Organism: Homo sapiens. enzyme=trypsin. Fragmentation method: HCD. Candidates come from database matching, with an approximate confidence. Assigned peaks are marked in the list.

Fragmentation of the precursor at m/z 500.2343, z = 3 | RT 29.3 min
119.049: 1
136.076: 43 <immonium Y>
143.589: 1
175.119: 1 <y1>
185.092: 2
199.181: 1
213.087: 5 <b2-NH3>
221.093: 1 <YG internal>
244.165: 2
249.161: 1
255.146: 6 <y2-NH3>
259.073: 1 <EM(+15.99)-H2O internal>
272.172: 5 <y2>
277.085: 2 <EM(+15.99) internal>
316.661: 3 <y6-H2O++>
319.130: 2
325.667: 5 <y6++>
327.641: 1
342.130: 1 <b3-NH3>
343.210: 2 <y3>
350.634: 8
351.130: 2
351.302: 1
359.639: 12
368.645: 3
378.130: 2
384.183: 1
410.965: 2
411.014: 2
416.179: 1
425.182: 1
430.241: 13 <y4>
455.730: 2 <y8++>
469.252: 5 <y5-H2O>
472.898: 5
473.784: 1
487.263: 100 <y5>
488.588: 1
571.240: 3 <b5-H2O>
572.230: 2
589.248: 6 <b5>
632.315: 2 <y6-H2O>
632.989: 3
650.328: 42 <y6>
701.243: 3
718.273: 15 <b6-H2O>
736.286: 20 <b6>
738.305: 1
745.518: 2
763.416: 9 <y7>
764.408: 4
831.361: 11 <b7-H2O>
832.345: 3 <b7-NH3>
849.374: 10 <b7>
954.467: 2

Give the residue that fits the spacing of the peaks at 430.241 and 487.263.
The match is glycine (G): gap 57.022, residue mass 57.021.

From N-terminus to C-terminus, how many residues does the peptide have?
13 residues in total.

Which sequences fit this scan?
- QTETEM(+15.99)LYGSAPR (0.99)

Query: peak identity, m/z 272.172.
m/z 272.172 = y2; the last 2 residues (PR), charge 1+.

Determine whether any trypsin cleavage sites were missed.
The peptide contains none.

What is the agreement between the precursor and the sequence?
The computed m/z is 500.2329; the error is therefore +2.7 ppm.

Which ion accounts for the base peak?
Peak m/z 487.263 -> y5: the last 5 residues (GSAPR), charge 1+.